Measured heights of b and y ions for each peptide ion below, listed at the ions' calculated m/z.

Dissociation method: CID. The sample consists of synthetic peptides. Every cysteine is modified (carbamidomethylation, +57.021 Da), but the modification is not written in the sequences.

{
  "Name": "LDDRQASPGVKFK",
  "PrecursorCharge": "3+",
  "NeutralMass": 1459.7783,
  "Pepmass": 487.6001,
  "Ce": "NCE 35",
  "mass_to_charge": [147.113, 229.118, 294.181, 314.656, 338.213, 344.145, 350.175, 381.729, 393.691, 417.248, 422.276, 442.217, 470.728, 481.277, 500.246, 520.262, 521.345, 559.327, 578.366, 584.309, 616.841, 628.305, 657.844, 674.354, 675.419, 699.342, 762.451, 786.374],
  "i": [20, 70, 30, 30, 609, 30, 40, 160, 310, 20, 30, 50, 70, 20, 10, 20, 50, 90, 170, 30, 220, 40, 240, 380, 999, 120, 60, 380],
  "ion": ["y1", "b2", "y2", "b5++", "y6++", "b3", "b6++", "y7++", "b7++", "y8++", "y3", "b8++", "b9++", "y9++", "b4", "b10++", "y4", "y10++", "y5", "b11++", "y11++", "b5", "b12++", "y12++", "y6", "b6", "y7", "b7"]
}

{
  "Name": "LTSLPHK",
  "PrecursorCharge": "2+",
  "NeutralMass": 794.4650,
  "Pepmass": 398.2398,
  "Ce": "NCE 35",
  "mass_to_charge": [147.113, 215.139, 284.172, 291.174, 302.171, 341.698, 381.224, 494.309, 581.341, 649.367, 682.388],
  "i": [30, 280, 90, 50, 10, 130, 210, 50, 999, 70, 170],
  "ion": ["y1", "b2", "y2", "y5++", "b3", "y6++", "y3", "y4", "y5", "b6", "y6"]
}

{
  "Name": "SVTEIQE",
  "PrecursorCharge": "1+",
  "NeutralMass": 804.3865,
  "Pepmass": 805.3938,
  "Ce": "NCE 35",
  "mass_to_charge": [276.119, 288.155, 389.203, 417.198, 518.246, 530.282, 619.293, 658.341, 718.362],
  "i": [120, 20, 230, 330, 60, 999, 380, 559, 10],
  "ion": ["y2", "b3", "y3", "b4", "y4", "b5", "y5", "b6", "y6"]
}

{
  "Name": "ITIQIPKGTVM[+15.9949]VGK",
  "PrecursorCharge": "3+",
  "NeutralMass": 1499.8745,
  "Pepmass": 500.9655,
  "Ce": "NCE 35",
  "mass_to_charge": [215.139, 456.282, 466.765, 523.307, 587.337, 643.879, 694.403, 932.523],
  "i": [80, 10, 60, 50, 160, 999, 529, 10],
  "ion": ["b2", "b4", "y9++", "y10++", "y11++", "y12++", "y13++", "y9"]
}